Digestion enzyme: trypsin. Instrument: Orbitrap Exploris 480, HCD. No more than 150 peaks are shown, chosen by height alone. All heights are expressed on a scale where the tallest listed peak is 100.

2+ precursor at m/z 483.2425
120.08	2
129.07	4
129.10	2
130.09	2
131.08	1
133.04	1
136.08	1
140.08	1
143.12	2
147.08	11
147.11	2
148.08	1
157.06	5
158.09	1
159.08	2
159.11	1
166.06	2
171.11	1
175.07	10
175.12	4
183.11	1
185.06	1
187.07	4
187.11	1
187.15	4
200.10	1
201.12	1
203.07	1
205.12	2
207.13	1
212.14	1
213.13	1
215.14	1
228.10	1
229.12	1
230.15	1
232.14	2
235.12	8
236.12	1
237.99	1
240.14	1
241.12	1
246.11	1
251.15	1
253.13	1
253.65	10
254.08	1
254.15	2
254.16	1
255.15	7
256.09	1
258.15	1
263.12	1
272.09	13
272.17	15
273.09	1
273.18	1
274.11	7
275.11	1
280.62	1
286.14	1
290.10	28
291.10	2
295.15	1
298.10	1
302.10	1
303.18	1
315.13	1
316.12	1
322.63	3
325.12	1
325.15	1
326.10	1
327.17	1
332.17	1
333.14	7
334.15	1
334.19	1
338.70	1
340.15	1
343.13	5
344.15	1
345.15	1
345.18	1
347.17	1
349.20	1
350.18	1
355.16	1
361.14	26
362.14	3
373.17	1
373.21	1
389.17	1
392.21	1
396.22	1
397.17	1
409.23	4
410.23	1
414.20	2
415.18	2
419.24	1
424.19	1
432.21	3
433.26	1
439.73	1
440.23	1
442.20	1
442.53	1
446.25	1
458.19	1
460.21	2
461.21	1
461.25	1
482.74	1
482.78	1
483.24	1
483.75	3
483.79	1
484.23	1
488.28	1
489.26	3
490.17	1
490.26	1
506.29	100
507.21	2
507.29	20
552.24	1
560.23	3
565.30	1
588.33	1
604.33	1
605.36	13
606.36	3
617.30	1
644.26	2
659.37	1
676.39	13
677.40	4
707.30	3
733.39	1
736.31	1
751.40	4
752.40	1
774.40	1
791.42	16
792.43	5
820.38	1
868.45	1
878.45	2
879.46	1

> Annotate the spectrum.
506.29 = y(4), 290.10 = b(3), 361.14 = b(4), 507.29 = y(4)+i, 791.42 = y(7), 272.17 = y(2), 605.36 = y(5), 272.09 = b(3)-H2O, 676.39 = y(6), 147.08 = a(2), 253.65 = y(4)²⁺, 175.07 = b(2), 235.12 = int. PH, 255.15 = y(2)-NH3, 333.14 = a(4), 274.11 = int. SDA, 343.13 = b(4)-H2O, 792.43 = y(7)+i, 157.06 = b(2)-H2O, 187.07 = int. DA, 409.23 = y(3), 677.40 = y(6)+i, 175.12 = y(1), 432.21 = a(5), 489.26 = y(4)-NH3, 362.14 = b(4)+i, 606.36 = y(5)+i, 291.10 = b(3)+i, 460.21 = b(5), 143.12 = int. AV-CO, 878.45 = y(8), 159.08 = int. DA-CO, 254.15 = y(4)²⁺+i, 203.07 = int. SD, 207.13 = int. PH-CO, 273.18 = y(2)+i, 392.21 = y(3)-NH3, 286.14 = int. DAV, 303.18 = y(5)²⁺, 273.09 = b(3)-H2O+i, 442.20 = b(5)-H2O, 171.11 = int. AV, 774.40 = y(7)-NH3, 373.17 = int. SDAV, 256.09 = int. SDA-H2O, 879.46 = y(8)+i, 439.73 = y(8)²⁺, 490.26 = y(4)-NH3+i, 158.09 = y(1)-NH3, 254.16 = y(2)-H2O, 410.23 = y(3)+i, 236.12 = int. PH+i, 659.37 = y(6)-NH3, 488.28 = y(4)-H2O, 275.11 = int. SDA+i, 338.70 = y(6)²⁺, 440.23 = y(8)²⁺+i, 396.22 = y(7)²⁺, 334.15 = a(4)+i, 334.19 = int. VPH, 588.33 = y(5)-NH3, 185.06 = int. SD-H2O, 461.21 = b(5)+i, 148.08 = a(2)+i, 332.17 = int. PHP

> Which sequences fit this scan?
- SSDAVPHPR - high, 99%

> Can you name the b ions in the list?
b2, b3, b4 and b5.

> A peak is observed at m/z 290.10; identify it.
m/z: 290.10 | Ion: b(3) | Description: the first 3 residues (SSD), charge 1+

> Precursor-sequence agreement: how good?
Theory gives m/z 483.2436; the error is then -2.3 ppm.